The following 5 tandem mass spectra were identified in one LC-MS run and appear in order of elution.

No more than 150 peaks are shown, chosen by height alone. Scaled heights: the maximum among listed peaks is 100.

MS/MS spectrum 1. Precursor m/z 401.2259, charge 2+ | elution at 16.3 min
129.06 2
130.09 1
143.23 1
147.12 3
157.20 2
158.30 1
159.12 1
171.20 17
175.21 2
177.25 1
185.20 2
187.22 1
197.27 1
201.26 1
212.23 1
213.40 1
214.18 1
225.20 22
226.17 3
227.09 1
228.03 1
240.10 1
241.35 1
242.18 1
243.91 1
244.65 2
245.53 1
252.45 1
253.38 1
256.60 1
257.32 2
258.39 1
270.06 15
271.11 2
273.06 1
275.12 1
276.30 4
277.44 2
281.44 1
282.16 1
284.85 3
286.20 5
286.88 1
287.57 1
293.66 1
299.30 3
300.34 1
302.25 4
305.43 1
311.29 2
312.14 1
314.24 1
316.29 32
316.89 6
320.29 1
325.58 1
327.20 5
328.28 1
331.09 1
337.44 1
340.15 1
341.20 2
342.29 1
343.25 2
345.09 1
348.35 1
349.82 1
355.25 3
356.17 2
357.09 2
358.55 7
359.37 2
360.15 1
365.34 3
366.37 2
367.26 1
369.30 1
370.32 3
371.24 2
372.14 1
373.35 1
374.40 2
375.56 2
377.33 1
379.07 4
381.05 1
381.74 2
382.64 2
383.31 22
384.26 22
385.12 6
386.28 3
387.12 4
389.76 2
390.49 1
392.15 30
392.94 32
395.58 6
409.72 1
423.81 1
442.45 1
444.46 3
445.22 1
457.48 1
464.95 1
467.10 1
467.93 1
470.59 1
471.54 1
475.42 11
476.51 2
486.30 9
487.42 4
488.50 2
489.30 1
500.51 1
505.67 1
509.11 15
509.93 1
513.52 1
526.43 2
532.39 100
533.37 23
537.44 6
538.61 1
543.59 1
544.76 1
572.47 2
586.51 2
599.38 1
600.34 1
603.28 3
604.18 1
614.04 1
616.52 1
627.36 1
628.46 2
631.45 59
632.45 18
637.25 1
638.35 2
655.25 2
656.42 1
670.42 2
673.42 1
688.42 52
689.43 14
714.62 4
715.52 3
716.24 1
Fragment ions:
ion	m/z
y1	147.12
y2	276.30
y4	475.42
y5	532.39
y6	631.45
y6^2	316.29
y7	688.42
b2	171.20
b4	327.20
a4	299.30
a5	370.32
prec-H2O^2	392.15
y4+i	476.51
y5+i	533.37
y6+i	632.45
y7+i	689.43
Top candidate: IGVGAQEK (secure)
Modified residues: none
Formula: C34H60N10O12
Matched intensity: 52%
Backbone bonds with an ion: 6 of 7
Organism: Butyrivibrio fibrisolvens

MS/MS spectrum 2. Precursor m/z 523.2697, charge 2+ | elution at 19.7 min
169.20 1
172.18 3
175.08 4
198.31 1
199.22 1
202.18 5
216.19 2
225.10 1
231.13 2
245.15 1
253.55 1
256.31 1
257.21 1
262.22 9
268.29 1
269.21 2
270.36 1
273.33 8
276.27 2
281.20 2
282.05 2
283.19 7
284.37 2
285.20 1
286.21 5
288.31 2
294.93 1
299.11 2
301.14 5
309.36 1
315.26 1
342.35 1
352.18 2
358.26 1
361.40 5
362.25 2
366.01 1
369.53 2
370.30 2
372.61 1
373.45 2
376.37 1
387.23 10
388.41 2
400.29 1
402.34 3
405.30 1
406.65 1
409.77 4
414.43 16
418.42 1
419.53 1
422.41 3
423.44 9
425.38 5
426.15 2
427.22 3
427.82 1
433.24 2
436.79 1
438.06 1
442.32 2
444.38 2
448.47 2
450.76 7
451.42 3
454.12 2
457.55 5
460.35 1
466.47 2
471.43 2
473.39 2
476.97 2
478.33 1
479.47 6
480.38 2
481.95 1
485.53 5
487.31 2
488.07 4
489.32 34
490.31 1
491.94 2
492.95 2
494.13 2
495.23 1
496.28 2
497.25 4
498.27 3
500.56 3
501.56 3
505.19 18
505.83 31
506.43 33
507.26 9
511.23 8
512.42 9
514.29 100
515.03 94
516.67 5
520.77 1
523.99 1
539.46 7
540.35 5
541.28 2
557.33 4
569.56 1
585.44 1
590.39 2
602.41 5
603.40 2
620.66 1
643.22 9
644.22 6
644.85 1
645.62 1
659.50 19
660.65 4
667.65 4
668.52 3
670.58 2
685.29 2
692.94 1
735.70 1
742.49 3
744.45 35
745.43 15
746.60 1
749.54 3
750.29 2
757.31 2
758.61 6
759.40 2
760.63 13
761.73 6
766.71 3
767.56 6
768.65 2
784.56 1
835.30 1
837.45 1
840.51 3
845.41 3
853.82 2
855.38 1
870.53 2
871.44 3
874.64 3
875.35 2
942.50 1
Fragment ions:
ion	m/z
y1	175.08
y2	262.22
y3	361.40
y4	489.32
y5	602.41
y6	659.50
y7	760.63
b2	172.18
b3	286.21
b4	387.23
b5	444.38
b6	557.33
b9	871.44
y7-H2O	742.49
b3-NH3	269.21
b5-NH3	427.22
prec-H2O^2	514.29
y3+i	362.25
b4+i	388.41
y4+i	490.31
y5+i	603.40
y6+i	660.65
y7+i	761.73
Top candidate: NGNTGIQVSR (probable)
Modified residues: none
Formula: C41H72N16O16
Matched intensity: 30%
Backbone bonds with an ion: 8 of 9
Organism: Butyrivibrio fibrisolvens

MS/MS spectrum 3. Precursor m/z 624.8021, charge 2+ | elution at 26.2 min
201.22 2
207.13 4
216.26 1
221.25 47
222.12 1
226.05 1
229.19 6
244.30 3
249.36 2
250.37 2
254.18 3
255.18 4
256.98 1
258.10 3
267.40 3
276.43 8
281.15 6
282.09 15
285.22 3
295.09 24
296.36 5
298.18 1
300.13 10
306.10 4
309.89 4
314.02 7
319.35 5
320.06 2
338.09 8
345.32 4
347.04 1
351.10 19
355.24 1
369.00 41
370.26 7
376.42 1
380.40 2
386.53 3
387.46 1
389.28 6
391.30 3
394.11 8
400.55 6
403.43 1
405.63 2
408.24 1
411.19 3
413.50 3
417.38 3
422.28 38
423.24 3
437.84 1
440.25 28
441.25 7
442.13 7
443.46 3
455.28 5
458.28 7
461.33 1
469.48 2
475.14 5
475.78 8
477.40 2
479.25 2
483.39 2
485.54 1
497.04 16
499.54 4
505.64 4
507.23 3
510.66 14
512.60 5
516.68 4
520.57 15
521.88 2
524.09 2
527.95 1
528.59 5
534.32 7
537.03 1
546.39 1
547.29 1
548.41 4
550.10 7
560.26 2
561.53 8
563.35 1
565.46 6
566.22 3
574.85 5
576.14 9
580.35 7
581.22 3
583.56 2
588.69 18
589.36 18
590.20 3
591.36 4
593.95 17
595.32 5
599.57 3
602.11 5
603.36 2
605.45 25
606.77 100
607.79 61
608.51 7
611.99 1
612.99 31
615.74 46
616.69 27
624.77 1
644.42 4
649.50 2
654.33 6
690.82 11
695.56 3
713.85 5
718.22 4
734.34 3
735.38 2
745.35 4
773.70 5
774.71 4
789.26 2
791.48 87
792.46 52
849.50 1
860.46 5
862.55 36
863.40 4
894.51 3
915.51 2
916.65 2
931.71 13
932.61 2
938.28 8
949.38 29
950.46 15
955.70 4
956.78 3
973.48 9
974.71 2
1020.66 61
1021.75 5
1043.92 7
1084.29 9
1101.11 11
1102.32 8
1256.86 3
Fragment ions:
ion	m/z
y2	276.43
y3	389.28
y5	605.45
y7	791.48
y8	862.55
y10	1020.66
b2	229.19
b3	300.13
b5	458.28
b7	644.42
b8	745.35
b9	860.46
b10	973.48
b5-H2O	440.25
prec-H2O^2	615.74
b5-H2O+i	441.25
y7+i	792.46
y8+i	863.40
y10+i	1021.75
Top candidate: EVASAGETDIEK (secure)
Modified residues: none
Formula: C51H85N13O23
Matched intensity: 30%
Backbone bonds with an ion: 8 of 11
Organism: Butyrivibrio fibrisolvens

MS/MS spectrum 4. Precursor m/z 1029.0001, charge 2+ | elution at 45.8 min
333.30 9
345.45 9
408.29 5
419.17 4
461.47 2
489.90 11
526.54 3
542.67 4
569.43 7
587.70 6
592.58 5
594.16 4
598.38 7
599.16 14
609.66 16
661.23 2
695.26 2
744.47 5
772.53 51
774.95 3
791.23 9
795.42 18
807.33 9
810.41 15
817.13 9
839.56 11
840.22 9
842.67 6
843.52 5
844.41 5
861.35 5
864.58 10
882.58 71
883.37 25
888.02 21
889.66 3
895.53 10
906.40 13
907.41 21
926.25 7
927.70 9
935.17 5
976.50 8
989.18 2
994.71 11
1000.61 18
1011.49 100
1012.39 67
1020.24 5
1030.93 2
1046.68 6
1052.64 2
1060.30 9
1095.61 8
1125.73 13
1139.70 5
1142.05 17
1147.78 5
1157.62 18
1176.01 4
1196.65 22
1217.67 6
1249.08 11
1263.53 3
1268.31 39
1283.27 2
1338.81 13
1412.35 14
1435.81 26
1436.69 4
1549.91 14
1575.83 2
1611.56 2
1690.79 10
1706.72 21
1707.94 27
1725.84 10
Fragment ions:
ion	m/z
y3	333.30
y5	609.66
y7	795.42
y8	882.58
y10	1095.61
y11	1196.65
y11^2	599.16
y13	1338.81
y14	1435.81
y15	1549.91
y17^2	839.56
b9	861.35
y5-NH3	592.58
y8-H2O	864.58
b4-H2O	419.17
b8-H2O	772.53
b12-H2O	1157.62
b17-NH3	1707.94
prec-H2O^2	1020.24
y14+i	1436.69
Top candidate: EYSGANPAATNVSGEYIVSK (secure)
Modified residues: none
Formula: C89H137N23O33
Matched intensity: 36%
Backbone bonds with an ion: 10 of 19
Organism: Butyrivibrio fibrisolvens

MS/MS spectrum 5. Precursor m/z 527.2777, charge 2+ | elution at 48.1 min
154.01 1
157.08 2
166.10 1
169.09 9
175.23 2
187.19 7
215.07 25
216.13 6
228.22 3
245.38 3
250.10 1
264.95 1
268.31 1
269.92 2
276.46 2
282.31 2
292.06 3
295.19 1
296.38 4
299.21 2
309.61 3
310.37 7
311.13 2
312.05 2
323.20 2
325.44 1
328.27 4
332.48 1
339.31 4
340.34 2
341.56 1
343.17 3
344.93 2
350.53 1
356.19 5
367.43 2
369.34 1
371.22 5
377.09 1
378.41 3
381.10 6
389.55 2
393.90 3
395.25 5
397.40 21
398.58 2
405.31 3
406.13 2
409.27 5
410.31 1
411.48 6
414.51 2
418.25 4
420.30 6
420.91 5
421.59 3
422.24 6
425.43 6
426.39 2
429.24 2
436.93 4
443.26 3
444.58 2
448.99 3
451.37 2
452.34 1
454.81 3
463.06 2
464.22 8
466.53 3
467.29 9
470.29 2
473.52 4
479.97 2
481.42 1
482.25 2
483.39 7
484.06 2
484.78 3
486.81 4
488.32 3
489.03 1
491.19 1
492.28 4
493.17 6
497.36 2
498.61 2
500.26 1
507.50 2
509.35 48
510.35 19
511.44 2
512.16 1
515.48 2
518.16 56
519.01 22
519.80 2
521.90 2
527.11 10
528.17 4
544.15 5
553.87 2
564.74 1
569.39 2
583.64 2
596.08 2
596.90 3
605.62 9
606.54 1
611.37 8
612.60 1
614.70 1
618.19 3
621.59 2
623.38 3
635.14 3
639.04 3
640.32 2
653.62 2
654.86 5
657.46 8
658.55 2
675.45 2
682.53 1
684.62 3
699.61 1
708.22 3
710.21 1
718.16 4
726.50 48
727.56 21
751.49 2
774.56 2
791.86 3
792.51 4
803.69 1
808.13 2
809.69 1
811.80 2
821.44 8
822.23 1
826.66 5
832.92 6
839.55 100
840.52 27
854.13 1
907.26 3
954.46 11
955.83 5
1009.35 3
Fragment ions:
ion	m/z
y3	397.40
y5	611.37
y6	726.50
y7	839.55
y8	954.46
b2	215.07
b3	328.27
b4	443.26
b6	657.46
y7-H2O	821.44
a2	187.19
prec-H2O^2	518.16
y3+i	398.58
b6+i	658.55
y6+i	727.56
y7+i	840.52
Top candidate: VDIDTLSYK (secure)
Modified residues: none
Formula: C47H76N10O17
Matched intensity: 43%
Backbone bonds with an ion: 5 of 8
Organism: Butyrivibrio fibrisolvens

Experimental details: Proteolysis: trypsin. Peptide fragmentation: CID. Low-resolution MS/MS; allow 0.5 m/z on fragment masses.